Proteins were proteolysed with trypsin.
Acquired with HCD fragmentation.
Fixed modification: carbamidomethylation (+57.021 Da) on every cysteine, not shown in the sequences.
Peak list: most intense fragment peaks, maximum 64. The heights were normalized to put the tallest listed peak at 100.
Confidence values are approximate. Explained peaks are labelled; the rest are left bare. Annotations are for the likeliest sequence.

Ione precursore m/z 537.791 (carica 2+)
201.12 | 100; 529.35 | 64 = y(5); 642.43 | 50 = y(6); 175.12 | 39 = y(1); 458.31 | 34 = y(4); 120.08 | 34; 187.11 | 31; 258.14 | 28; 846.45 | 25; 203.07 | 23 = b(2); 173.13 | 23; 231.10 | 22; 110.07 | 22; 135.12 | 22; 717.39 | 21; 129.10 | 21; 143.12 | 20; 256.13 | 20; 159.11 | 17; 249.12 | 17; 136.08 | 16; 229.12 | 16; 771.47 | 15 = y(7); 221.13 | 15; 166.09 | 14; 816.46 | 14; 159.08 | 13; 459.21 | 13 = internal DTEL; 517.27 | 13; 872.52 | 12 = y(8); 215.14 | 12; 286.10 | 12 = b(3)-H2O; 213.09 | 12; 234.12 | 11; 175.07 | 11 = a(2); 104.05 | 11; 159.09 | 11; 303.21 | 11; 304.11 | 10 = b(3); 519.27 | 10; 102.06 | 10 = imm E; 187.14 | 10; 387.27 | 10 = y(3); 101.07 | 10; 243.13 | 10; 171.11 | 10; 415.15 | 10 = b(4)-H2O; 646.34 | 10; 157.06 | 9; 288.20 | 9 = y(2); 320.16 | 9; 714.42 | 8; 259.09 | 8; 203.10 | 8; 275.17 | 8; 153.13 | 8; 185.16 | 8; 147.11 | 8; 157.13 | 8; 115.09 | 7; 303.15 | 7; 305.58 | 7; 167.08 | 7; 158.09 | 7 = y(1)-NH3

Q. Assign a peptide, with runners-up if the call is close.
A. SDTELAAVLR
Confidence: 99%

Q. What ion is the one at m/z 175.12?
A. The peak at m/z 175.12 is y(1): the last residue (R), charge 1+.

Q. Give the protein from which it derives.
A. Emerin (Emd, O08579), residues 8 to 17.

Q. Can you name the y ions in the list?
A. y1, y2, y3, y4, y5, y6, y7 and y8.

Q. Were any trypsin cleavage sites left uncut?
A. None present.